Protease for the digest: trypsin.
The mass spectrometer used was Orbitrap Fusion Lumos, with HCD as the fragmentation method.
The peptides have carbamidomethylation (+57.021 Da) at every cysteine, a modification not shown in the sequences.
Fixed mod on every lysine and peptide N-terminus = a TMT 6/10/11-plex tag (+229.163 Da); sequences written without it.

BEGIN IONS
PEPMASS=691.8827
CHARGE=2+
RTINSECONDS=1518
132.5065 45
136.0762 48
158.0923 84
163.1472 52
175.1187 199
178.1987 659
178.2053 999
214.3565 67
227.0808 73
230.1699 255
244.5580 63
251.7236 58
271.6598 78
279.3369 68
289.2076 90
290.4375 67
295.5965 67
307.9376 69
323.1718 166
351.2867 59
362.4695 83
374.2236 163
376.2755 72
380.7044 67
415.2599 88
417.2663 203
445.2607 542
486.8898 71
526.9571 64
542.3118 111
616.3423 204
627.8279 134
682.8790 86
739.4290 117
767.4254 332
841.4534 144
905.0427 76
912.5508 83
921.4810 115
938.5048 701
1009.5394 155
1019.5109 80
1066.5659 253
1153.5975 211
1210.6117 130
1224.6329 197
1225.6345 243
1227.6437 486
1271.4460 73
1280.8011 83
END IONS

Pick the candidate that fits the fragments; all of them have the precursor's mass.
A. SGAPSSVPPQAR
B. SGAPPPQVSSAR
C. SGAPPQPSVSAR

Option C.

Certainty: 0.99
Matched peaks: 175.1187 y1, 616.3423 y6, 841.4534 y8, 938.5048 y9, 1009.5394 y10, 1066.5659 y11, 374.2236 b2, 445.2607 b3, 542.3118 b4, 767.4254 b6, 158.0923 y1-17, 921.4810 y9-17, 289.2076 a1, 417.2663 a3, 739.4290 a6, 682.8790 prec-18^2, 323.1718 int PPQ, 230.1699 cleaved tag